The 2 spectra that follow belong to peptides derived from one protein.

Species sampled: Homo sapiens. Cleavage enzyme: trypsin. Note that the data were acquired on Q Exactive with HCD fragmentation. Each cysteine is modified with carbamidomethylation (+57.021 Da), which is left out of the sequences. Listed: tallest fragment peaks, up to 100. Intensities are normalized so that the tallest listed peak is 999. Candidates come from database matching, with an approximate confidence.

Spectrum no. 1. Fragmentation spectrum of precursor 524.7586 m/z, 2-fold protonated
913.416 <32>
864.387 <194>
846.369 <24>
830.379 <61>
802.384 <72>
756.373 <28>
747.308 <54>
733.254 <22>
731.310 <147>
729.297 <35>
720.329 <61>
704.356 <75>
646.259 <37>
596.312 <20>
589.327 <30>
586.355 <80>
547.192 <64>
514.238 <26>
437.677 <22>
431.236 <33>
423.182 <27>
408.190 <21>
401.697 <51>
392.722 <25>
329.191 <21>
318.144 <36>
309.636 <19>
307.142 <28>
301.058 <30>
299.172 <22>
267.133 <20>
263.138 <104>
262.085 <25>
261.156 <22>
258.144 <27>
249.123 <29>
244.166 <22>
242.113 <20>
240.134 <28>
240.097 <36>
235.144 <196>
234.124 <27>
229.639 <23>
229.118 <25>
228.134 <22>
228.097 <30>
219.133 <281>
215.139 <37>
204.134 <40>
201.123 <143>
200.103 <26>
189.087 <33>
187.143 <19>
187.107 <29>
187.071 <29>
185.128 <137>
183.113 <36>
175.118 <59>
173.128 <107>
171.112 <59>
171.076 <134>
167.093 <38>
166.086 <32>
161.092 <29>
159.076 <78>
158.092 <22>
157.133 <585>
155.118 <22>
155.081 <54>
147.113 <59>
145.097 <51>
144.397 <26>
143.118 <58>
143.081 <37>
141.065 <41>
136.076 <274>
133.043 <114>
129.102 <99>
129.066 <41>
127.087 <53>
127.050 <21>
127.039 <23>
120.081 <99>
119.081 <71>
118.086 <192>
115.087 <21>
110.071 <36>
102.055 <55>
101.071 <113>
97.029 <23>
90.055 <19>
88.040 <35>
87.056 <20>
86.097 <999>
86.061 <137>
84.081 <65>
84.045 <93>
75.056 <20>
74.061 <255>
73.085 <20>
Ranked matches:
1. ALCDRDVTV (confidence 99%)
Fragment assignments: 86.097: imm(L/I), 157.133: a2+, 219.133: y2+, 74.061: imm(T), 864.387: y7+, 118.086: y1+, 731.310: b6+, 201.123: y2-H2O+, 185.128: b2+, 133.043: imm(C(cam)), 704.356: y6+, 802.384: a7+, 547.192: int(CDRD), 830.379: b7+, 88.040: imm(D), 913.416: b8-H2O+, 589.327: y5+, 846.369: y7-H2O+

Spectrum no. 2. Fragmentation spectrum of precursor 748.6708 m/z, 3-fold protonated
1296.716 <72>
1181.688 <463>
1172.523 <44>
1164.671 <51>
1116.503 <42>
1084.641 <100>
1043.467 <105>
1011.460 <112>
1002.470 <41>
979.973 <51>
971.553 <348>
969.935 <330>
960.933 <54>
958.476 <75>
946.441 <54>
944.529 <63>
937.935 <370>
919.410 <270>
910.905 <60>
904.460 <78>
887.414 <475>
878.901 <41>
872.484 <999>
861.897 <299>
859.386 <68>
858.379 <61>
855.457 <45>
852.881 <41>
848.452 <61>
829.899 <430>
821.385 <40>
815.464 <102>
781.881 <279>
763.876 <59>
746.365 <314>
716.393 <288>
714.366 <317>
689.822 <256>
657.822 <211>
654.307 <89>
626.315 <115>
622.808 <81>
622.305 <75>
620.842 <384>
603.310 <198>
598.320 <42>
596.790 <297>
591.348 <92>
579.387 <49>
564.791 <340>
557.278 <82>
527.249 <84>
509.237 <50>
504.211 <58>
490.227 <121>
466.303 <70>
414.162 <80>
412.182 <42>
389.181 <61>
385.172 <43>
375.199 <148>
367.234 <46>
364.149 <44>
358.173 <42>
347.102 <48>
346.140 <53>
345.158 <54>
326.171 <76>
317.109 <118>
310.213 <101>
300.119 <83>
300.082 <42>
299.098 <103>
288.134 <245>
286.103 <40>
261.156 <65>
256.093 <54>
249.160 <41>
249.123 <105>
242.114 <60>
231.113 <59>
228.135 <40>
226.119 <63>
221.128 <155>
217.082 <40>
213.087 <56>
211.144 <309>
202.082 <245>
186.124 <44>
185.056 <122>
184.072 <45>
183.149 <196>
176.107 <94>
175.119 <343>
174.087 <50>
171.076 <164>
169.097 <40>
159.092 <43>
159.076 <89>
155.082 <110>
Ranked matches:
1. GTFTDCALAN[+0.9840]M[+15.9949]TEQIRQDR (confidence 95%)
Fragment assignments: 887.414: y15-CH4SO++, 829.899: y14-CH4SO++, 937.935: y16-CH4SO++, 175.119: y1+, 564.791: y9-CH4SO++, 969.935: y16++, 714.366: y12-CH4SO++, 746.365: y12++, 861.897: y14++, 596.790: y9++, 781.881: y13++, 919.410: y15++, 689.822: y11++, 288.134: b3-H2O+, 657.822: y11-CH4SO++, 1043.467: y17++, 159.076: b2+, 654.307: y10++, 557.278: y4-NH3+, 622.808: y10-CH4SO++ isotope, 622.305: y10-CH4SO++, 389.181: b4-H2O+, 910.905: y15-NH3++, 504.211: b5-H2O+, 345.158: int(CAL), 960.933: y16-H2O++, 346.140: int(FTD-H2O), 347.102: int(DCA), 364.149: int(FTD)

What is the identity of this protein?
Collagen alpha-2(VI) chain (COL6A2, P12110).

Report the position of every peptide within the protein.
GTFTDCALANMTEQIRQDR (131-149), ALCDRDVTV (746-754).

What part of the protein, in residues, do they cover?
Out of 1019 residues, 28; that is 3%.